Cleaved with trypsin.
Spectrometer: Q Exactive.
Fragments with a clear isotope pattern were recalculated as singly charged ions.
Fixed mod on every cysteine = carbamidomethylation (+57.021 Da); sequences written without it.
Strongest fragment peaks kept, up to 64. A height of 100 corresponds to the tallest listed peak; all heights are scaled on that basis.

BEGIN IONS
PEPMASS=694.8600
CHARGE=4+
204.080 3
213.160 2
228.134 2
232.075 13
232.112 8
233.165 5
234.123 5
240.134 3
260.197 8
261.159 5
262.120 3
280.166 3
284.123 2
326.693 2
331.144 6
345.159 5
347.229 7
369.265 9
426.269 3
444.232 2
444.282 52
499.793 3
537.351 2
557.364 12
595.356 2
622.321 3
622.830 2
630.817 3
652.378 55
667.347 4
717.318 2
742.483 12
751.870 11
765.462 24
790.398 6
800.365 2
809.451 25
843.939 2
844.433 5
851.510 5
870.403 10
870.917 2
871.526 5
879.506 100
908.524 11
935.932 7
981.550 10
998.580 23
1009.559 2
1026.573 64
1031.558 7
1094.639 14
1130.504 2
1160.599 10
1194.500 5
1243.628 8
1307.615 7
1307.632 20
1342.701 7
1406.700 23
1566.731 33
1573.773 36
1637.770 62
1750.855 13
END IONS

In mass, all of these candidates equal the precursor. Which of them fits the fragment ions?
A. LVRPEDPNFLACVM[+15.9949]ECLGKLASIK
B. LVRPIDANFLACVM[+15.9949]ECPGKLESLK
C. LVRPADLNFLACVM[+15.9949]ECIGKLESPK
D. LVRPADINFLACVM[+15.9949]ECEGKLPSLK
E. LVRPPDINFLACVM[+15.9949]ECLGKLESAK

D fits best. Tally of matched b and y ions: 5 for A, 15 for B, 16 for C, 21 for D and 2 for E.

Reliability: very strong, 99%
Fragment ions: 204.080: int(AC-CO), 213.160: b2, 228.134: int(IN), 232.075: int(AC), 233.165: int(FL-CO), 234.123: int(NF-CO), 260.197: y2, 261.159: int(FL), 262.120: int(NF), 284.123: int(PAD), 326.693: b6^2, 331.144: int(ACV), 345.159: int(LAC), 347.229: y3, 369.265: b3, 426.269: y4-H2O, 444.282: y4, 537.351: b5, 557.364: y5, 652.378: b6, 742.483: y7, 765.462: b7, 851.510: a8, 871.526: y8, 879.506: b8, 998.580: a9, 1026.573: b9, 1031.558: y9, 1160.599: y10, 1243.628: y11-CH4SO, 1307.632: y11, 1342.701: y12-CH4SO, 1406.700: y12, 1566.731: y13, 1573.773: y14-CH4SO, 1637.770: y14, 1750.855: y15